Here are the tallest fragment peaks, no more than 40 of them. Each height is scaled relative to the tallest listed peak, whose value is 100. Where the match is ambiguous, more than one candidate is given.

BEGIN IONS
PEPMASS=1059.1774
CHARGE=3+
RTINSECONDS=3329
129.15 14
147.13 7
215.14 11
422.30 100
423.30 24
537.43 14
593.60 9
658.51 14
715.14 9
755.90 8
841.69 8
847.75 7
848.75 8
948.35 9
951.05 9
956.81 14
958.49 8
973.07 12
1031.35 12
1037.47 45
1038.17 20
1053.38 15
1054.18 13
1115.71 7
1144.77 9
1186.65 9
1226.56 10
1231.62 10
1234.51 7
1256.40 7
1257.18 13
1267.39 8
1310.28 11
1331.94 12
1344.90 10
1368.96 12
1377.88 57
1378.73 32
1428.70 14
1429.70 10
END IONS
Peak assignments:
mz,ion
129.15,y1-H2O
147.13,y1
215.14,a2
422.30,y4
423.30,y4 13C
658.51,b11^2
715.14,y7 or b12^2
1031.35,y21^2
1053.38,precursor-H2O^3
1115.71,b9
1186.65,b22-H2O^2
1226.56,b10-H2O
1310.28,b25^2 or y25-H2O^2
1377.88,b26^2
1428.70,b12
1429.70,b12 13C
Interpretation: EIPQAERYQEALPTVANSTGPHAASC(+31.99)FGAK 35% or anything else 65%

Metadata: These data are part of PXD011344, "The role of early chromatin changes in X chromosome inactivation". Sample: Mus musculus. Experimental condition: strain: TX1072 female embryonic stem cell line or derived clone; material: embryonic stem cell nuclear extract; extract: anti-FLAG immunoprecipitation, on-bead digest. The peptides come from proteins digested with trypsin. Fragment spectra were generated by HCD and measured on Orbitrap Fusion. The fragment scans are low resolution (about ±0.5 m/z).